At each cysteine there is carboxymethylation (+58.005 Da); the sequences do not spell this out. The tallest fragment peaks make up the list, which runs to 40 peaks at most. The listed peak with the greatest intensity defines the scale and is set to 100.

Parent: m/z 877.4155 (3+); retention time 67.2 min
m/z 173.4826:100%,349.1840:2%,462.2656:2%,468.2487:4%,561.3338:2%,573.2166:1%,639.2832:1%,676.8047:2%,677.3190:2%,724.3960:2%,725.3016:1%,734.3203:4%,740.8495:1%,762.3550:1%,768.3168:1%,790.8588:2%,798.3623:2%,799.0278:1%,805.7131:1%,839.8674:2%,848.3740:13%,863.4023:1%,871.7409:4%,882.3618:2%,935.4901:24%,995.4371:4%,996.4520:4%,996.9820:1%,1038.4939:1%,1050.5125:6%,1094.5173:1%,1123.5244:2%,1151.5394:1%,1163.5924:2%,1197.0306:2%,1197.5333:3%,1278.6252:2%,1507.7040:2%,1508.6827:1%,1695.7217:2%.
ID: unidentified

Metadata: Derived from Sus scrofa. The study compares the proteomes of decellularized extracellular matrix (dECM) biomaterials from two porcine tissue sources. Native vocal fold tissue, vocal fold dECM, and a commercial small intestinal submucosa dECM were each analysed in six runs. Sample details: material: vocal fold; treatment: native (not decellularized). Proteolysis: trypsin. MS/MS acquired on Orbitrap Fusion.